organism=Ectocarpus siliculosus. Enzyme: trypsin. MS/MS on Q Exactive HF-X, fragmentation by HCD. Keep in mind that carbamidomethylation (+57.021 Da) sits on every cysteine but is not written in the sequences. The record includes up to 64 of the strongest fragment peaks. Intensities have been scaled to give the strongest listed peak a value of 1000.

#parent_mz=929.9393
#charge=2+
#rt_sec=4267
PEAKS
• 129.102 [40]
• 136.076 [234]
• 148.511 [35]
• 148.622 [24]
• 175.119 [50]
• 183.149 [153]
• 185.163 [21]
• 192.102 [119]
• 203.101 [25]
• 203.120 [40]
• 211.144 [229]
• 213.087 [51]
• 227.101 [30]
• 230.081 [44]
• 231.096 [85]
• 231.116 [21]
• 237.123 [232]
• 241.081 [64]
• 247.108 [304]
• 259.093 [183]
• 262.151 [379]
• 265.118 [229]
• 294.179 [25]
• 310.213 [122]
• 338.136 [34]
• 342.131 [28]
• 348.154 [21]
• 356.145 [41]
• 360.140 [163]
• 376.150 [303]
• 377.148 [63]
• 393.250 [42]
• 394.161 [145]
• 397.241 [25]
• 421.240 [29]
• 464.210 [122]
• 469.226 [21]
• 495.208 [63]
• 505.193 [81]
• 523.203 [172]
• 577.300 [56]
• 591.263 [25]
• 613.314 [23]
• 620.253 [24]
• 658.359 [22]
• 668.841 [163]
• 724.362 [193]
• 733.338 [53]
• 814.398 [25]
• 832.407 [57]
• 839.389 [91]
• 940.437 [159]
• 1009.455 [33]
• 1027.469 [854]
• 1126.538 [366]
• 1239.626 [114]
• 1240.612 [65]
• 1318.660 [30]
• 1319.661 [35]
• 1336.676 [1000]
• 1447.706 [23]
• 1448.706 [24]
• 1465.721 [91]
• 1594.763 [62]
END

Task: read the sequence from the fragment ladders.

Taking the precursor at m/z 929.9393 with its charge of 2+, we get a neutral mass of 1857.864 Da.

The y ladder begins at 19.018 (water plus a proton) and is read from the C-terminus:
y1 175.119: +156.101 = R
y2 262.151: +87.032 = S
y4 464.210: +202.059 = a gap, perhaps A + M, or D + S
y5 577.300: +113.090 = L/I
y6 724.362: +147.062 = F
y7 839.389: +115.027 = D
y8 940.437: +101.048 = T
y9 1027.469: +87.032 = S
y10 1126.538: +99.069 = V
y11 1239.626: +113.088 = L/I
y12 1336.676: +97.050 = P
y13 1465.721: +129.045 = E
y14 1594.763: +129.042 = E
Mass difference, last y ion to MH+: 264.11 = a gap, perhaps T + Y

b-ion series, N-terminus onward, starting at 1.007 (a proton):
b2 265.118: +264.111 = a gap, perhaps T + Y
b3 394.161: +129.043 = E
b4 523.203: +129.042 = E
b5 620.253: +97.050 = P
b6 733.338: +113.085 = L/I
b7 832.407: +99.069 = V

Result: (264.111 Da)EEPLVSTDFL(202.059 Da)SR, incomplete where a mass is shown. Read L as L or I.

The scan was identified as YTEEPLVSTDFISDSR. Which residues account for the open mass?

YT weighs 264.111, for the gap of 264.111.
SD weighs 202.059, for the gap of 202.059.
Total: 1857.863 Da calculated, 1857.864 Da from the precursor.

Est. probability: 0.99
Peak identities:
1336.68: y12
1027.47: y9
262.15: y2
1126.54: y10
247.11: b2-H2O
376.15: b3-H2O
136.08: imm(Y)
237.12: a2
265.12: b2
211.14: PL internal
724.36: y6
259.09: EE internal
523.20: b4
668.84: y12++
360.14: TEE internal
940.44: y8
183.15: PL-CO internal
394.16: b3
464.21: y4
310.21: PLV internal
1239.63: y11
1465.72: y13
839.39: y7
231.10: TE internal
505.19: b4-H2O
241.08: EE-H2O internal
495.21: a4
1594.76: y14
832.41: b7
577.30: y5
733.34: b6
213.09: TE-H2O internal
175.12: y1
356.15: EEP internal
1319.66: y12-H2O M+1
338.14: EEP-H2O internal
1009.46: y9-H2O
227.10: EP internal
1318.66: y12-H2O
342.13: TEE-H2O internal
397.24: PLVS internal
203.10: TE-CO internal
814.40: b7-H2O
620.25: b5
1448.71: y13-H2O M+1
1447.71: y13-H2O
469.23: EEPL internal